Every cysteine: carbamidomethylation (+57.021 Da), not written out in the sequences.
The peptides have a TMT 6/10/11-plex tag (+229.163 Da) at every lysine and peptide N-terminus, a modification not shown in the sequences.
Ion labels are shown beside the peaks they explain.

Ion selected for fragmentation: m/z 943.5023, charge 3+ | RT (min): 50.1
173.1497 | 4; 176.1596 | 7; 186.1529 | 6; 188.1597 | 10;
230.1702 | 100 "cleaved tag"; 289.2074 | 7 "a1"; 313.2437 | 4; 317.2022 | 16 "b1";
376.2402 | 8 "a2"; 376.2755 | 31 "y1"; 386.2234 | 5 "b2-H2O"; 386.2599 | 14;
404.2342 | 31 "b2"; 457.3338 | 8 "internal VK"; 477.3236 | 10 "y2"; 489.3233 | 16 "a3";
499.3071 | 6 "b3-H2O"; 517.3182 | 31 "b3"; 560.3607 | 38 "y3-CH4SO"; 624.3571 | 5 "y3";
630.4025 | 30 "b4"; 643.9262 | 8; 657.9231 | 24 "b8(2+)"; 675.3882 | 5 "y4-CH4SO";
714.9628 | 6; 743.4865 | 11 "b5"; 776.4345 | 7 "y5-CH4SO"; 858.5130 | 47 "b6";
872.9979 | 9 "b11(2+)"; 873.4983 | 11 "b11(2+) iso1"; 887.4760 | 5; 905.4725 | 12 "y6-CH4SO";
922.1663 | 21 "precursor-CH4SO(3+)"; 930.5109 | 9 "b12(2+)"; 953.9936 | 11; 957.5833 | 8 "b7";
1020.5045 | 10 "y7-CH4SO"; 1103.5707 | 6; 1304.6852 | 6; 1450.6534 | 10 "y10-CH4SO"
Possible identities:
1) SSILLDVKPW[+31.9898]DDETDM[+15.9949]TK (very likely)
Calculated monoisotopic mass: 2827.4770 Da
Precursor error: +2.9 ppm
Precursor neutral mass: 2827.485 Da
Order taken from the database: P9-D11, E13-D15

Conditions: The specimen is from Mus musculus. Sample details: strain: C57BL/6 background; material: tibialis anterior muscle; health: mixed: healthy and Duchenne muscular dystrophy models; time: 80 weeks of age; multiplexed genotypes: wild type, mdx, mdx52 (3 mice each); fraction: IEF fraction 24. Enzyme: trypsin. Which instrument and fragmentation? Q Exactive and HCD.